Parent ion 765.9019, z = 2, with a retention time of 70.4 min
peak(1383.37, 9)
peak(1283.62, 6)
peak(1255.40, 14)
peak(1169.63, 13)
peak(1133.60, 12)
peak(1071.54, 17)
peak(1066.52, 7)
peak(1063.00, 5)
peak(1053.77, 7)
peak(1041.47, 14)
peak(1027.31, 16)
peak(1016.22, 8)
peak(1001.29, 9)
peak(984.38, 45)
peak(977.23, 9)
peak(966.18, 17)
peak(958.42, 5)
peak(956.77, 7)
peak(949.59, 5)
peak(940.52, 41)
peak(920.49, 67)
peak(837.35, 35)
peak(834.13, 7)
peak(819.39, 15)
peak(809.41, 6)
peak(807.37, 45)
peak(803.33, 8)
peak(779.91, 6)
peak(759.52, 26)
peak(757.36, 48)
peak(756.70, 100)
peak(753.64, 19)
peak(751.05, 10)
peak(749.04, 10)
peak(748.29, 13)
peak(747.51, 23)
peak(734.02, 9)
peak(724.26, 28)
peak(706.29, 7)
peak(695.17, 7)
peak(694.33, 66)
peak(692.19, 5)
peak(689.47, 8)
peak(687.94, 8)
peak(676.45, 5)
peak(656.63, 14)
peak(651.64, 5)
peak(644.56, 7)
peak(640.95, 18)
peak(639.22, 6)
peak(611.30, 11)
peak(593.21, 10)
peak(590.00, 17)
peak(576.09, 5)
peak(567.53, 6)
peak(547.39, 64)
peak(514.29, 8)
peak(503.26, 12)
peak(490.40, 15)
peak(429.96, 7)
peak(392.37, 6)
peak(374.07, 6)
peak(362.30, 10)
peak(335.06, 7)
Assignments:
m/z 362.30: y3
m/z 490.40: y4
m/z 547.39: y5
m/z 694.33: y6
m/z 807.37: y7
m/z 920.49: y8
m/z 1133.60: y11
m/z 567.53: y11^2+
m/z 640.95: y12^2+
m/z 611.30: b6
m/z 724.26: b7
m/z 837.35: b8
m/z 984.38: b9
m/z 1041.47: b10
m/z 1169.63: b11
m/z 1283.62: b12
m/z 593.21: b6-H2O
m/z 706.29: b7-H2O
m/z 819.39: b8-H2O
m/z 809.41: a8
m/z 756.70: precursor-H2O^2+
m/z 695.17: y6 M+1
Call: YSFGGVILFGQNTK (0.99)
Molecular formula: C72H107N17O20 | Monoisotopic mass: 1529.7878 Da | Explained intensity: 55% | Cleavages seen: 9 of 13 | From protein: beta-N-acetylhexosaminidase (SAMN02745229_01788, A0A1M5YXQ4) | Protein's organism: Butyrivibrio fibrisolvens | Observed mass: 1529.789 Da

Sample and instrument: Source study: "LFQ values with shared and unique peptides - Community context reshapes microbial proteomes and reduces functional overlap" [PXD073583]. Synthetic consortia of gut-derived bacteria were grown as single cultures, pairwise cultures and four-member communities in YCFA medium with wheat straw fiber or fructose as the carbon source. Proteomes of cell pellets and supernatants were profiled to test how community partners, versus carbon source, shape each species' protein abundance and functional overlap. Digestion of the proteins employed trypsin. Fragmented by CID. Fragment masses are of low resolution, good to about 0.5 m/z.